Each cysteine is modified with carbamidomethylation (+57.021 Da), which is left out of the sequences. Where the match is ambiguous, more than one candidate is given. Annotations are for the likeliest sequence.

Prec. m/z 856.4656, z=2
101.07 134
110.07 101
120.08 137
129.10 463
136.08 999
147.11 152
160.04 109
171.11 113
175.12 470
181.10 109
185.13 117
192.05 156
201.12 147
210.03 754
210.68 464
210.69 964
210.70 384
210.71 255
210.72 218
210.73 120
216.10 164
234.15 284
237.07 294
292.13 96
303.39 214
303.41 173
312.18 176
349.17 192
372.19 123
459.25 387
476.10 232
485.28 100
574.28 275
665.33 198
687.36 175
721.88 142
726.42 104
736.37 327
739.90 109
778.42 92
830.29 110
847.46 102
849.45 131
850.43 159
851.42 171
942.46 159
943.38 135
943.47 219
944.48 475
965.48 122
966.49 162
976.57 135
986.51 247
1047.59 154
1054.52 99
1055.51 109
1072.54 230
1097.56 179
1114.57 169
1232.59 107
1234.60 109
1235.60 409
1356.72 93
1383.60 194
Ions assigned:
ion	m/z
Q immonium	101.07
H immonium	110.07
a2	129.10
y1	147.11
int SGA	216.10
y2	234.15
y3	349.17
b6	485.28
y6	665.33
y14++	721.88
b8	726.42
y7	736.37
b15++	739.90
y15++	778.42
prec-H2O++	847.46
y8	849.45
b10	976.57
y9	986.51
b11	1047.59
y10-NH3	1097.56
y10	1114.57
Candidate: VGISGAIQHLAGMKDSK - confident
Mods: none | Calculated monoisotopic mass: 1710.9087 Da | Error: +4.6 ppm | Share of listed intensity explained: 26% | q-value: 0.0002 | Taxon: Drosophila melanogaster | Residues whose order the peaks leave open: V1-G2, S4-A6, G12-K14

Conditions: The sample is from Drosophila melanogaster. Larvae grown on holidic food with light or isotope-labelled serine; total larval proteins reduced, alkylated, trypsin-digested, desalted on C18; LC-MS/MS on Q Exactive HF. Digestion enzyme: trypsin. Which fragmentation method? HCD.